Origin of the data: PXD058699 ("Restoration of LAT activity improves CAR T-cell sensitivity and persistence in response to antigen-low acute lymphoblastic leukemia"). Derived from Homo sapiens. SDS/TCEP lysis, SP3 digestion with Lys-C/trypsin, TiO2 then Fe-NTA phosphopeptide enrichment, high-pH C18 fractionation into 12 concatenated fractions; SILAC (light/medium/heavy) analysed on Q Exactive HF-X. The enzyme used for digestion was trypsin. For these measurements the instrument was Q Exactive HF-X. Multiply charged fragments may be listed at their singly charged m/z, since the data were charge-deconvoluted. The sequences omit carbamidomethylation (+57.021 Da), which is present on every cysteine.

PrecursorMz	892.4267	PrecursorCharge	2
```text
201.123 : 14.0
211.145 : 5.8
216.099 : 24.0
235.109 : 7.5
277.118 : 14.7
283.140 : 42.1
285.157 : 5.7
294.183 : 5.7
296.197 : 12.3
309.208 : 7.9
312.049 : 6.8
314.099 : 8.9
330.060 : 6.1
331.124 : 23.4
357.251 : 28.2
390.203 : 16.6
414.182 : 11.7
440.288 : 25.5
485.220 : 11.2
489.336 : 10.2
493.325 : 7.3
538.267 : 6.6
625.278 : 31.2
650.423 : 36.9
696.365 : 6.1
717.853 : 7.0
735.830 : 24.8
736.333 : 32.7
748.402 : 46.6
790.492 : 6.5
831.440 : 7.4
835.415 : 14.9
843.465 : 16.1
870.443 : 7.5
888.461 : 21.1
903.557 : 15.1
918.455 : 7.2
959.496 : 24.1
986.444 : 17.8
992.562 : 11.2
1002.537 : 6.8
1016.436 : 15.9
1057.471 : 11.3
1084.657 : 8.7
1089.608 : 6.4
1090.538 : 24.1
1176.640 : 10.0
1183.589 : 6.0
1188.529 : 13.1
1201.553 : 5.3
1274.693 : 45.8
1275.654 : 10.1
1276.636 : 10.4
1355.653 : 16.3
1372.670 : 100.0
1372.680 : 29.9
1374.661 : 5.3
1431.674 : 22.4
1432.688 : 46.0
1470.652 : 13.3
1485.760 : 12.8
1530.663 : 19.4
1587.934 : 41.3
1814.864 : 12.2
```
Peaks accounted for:
357.251: y3 +PLK
538.267: y4 +T(+79.97)
748.402: y6 +PI
986.444: y8 +GT(+79.97)
1057.471: y9 +A
1188.529: y10 +M
1470.652: y13 +PGQ
735.830: y13²⁺
201.123: b2 +IS
440.288: y4-H3PO4
650.423: y6-H3PO4
831.440: y7-H3PO4
888.461: y8-H3PO4
959.496: y9-H3PO4
1090.538: y10-H3PO4
1372.670: y13-H3PO4
1485.760: y14-H3PO4
296.197: b3-H2O
283.140: int(PGQ)
414.182: int(PGQM)
485.220: int(PGQMA)
736.333: y13²⁺ isotope
Match: ISLPGQMAGT(+79.97)PIT(+79.97)PLK
ID confidence: high, 99%
Modifications: phosphorylation on T10 and phosphorylation on T13; Formula: C73H128N18O27P2S; Precursor error: -0.2 ppm; Matched intensity: 48%; Cleavages seen: 8 of 15; Protein match: Golgi reassembly-stacking protein 2 (GORASP2, Q9H8Y8); Species: Homo sapiens; Observed mass: 1782.839 Da; Residues whose order the peaks leave open: I1-S2, P4-Q6, G9-T10, P11-I12, P14-K16